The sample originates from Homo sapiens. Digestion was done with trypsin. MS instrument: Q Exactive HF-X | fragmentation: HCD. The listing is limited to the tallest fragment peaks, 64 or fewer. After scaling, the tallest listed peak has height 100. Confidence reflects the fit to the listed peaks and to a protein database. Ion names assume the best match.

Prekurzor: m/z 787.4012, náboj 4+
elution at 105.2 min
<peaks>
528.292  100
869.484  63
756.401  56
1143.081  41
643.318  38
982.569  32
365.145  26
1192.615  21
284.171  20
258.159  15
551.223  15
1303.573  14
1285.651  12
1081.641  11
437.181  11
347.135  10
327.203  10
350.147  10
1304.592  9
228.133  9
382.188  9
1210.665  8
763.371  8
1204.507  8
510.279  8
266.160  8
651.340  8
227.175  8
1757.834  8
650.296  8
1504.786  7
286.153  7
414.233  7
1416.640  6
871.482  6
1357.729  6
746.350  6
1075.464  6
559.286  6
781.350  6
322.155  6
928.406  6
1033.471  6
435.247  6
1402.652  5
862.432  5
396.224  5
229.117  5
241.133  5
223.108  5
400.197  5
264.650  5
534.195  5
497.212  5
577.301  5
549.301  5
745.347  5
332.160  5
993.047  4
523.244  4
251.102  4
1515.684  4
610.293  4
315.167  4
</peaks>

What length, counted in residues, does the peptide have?
26 amino acid residues.

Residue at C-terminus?
Lysine (K)

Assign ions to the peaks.
- internal SY-CO, 223.108
- internal IL, 227.175
- internal LN, 228.133
- internal EV, 229.117
- internal SY, 251.102
- internal WV-CO, 258.159
- y4²⁺, 264.650
- y2-H2O, 266.160
- y2, 284.171
- internal WV, 286.153
- internal LNS, 315.167
- internal YW-CO, 322.155
- b3, 327.203
- internal NSY-H2O, 347.135
- internal YW, 350.147
- internal NSY, 365.145
- internal PFH, 382.188
- b4-H2O, 396.224
- b4, 414.233
- y7²⁺, 435.247
- internal SYW, 437.181
- internal DPFH, 497.212
- y4-H2O, 510.279
- y4, 528.292
- a5, 549.301
- internal NSYW, 551.223
- b5-H2O, 559.286
- b5, 577.301
- y5, 643.318
- b6-NH3, 746.350
- y6, 756.401
- b6, 763.371
- b7, 862.432
- y7, 869.484
- y8, 982.569
- b17²⁺, 1033.471
- y9, 1081.641
- y19²⁺, 1143.081
- y20²⁺, 1192.615
- y10, 1210.665
- y21²⁺, 1285.651
- y11, 1357.729

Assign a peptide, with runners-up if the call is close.
VLNSYWVGEDSTYKFFEVILIDPFHK (99%)

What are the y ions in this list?
y2, y4, y5, y6, y7, y8, y9, y10, y11, y19, y20 and y21.

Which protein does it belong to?
Large ribosomal subunit protein eL15 (RPL15, P61313), residues 115 to 140.